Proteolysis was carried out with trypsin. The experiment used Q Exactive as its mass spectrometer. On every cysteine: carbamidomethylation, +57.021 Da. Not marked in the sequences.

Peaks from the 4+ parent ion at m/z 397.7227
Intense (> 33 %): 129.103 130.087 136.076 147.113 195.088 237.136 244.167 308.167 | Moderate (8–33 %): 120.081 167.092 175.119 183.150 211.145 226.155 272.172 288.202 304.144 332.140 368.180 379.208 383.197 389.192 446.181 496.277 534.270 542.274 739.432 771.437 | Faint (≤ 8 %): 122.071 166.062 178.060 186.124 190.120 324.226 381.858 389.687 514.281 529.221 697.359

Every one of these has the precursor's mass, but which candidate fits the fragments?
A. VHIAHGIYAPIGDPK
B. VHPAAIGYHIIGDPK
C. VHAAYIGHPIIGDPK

(C)
Match counts for b and y ions: 4 for A, 3 for B and 7 for C.

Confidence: firm
Marked peaks: 129.103 [y1-H2O], 130.087 [y1-NH3], 136.076 [immonium Y], 147.113 [y1], 167.092 [internal GH-CO], 183.150 [internal PI-CO], 195.088 [internal GH], 211.145 [internal PI], 226.155 [y2-H2O], 237.136 [b2], 244.167 [y2], 308.167 [b3], 324.226 [internal PII], 379.208 [b4], 496.277 [internal PIIGD], 514.281 [a5], 542.274 [b5], 739.432 [y7]